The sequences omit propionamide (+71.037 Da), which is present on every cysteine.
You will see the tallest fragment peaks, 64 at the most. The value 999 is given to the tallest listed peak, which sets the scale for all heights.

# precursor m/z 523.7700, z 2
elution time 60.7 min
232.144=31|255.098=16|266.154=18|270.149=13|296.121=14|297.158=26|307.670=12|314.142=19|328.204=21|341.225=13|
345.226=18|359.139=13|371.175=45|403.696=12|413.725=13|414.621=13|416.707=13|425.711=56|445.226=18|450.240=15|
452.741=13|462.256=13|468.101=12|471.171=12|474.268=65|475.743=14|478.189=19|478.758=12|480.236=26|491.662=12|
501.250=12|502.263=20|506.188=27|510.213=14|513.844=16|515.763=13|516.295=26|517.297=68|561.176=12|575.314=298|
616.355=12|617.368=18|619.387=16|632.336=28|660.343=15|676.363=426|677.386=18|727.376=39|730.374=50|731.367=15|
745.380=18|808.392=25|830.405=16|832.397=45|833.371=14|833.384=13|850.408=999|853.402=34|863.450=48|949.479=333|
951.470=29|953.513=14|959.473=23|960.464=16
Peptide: PVCTTELGR - 0.99
PTMs: only the fixed ones | Explained intensity: 70% | Source protein: Peroxiredoxin-6 (PRDX6, P30041) | Taxon: Homo sapiens | Precursor neutral mass: 1045.525 Da | Cleavage: one end was not made by the enzyme | Residues whose order the peaks leave open: G8-R9
Fragment assignments: y2 at 232.144, y3 at 345.226, b3 at 371.175, y7-H2O²⁺ at 416.707, y7²⁺ at 425.711, y4 at 474.268, y5 at 575.314, y6 at 676.363, y7-H2O at 832.397, y7-NH3 at 833.384, y7 at 850.408, y8 at 949.479

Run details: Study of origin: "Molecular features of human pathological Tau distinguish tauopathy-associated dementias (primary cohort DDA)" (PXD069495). Organism(s): Homo sapiens. Proteins were subjected to digestion with trypsin. MS/MS acquired on timsTOF Pro.